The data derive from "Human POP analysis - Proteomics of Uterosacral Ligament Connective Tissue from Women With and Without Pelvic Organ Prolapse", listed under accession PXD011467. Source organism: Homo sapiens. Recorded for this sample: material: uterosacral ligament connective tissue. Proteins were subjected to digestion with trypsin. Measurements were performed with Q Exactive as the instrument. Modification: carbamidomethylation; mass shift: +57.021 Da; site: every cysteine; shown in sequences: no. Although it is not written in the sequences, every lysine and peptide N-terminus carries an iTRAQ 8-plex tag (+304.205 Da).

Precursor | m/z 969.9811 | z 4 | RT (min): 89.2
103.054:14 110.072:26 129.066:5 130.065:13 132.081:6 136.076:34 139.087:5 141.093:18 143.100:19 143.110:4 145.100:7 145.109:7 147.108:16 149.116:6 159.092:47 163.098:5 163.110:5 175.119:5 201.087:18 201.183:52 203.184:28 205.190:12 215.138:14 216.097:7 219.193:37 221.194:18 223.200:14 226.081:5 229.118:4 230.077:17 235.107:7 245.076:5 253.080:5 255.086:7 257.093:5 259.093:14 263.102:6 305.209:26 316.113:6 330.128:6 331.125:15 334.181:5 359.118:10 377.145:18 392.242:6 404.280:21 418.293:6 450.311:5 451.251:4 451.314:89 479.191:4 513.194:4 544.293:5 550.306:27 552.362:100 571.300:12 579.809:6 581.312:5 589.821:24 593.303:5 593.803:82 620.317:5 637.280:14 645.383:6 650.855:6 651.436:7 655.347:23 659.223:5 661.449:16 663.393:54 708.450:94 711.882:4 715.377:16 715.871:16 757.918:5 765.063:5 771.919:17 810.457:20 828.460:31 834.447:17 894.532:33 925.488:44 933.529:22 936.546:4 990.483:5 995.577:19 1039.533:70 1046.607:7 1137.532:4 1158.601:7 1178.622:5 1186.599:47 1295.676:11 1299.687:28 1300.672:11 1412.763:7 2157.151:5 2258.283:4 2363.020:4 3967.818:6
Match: SGTIFDNFLITNDEAYAEEFGNETWGVTK
Match probability: 99%
Other contenders: none close
Mods: only the fixed ones | Theoretical neutral mass: 3875.8991 Da | Mass error: -1.0 ppm | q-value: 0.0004 | Source protein: Calreticulin (CALR, P27797) | Position in protein: 323-351 | Taxon: Homo sapiens | Precursor neutral mass: 3875.895 Da
Explained peaks:
- y1, 451.314
- y2, 552.362
- y3, 651.436
- y4, 708.450
- y5, 894.532
- y6, 995.577
- y9, 1295.676
- b1, 392.242
- b3, 550.306
- b4, 663.393
- b5, 810.457
- b6, 925.488
- b7, 1039.533
- b8, 1186.599
- b9, 1299.687
- b10, 1412.763
- b4-H2O, 645.383
- a8, 1158.601
- internal EA, 201.087
- internal TI, 215.138
- internal TN, 216.097
- internal DN, 230.077
- internal AY, 235.107
- internal DE, 245.076
- internal EE, 259.093
- internal FD, 263.102
- internal DEA, 316.113
- internal AEE, 330.128
- internal TND, 331.125
- internal NDE, 359.118
- internal FDN, 377.145
- imm(Y), 136.076
- imm(W), 159.092
- intact tag, 305.209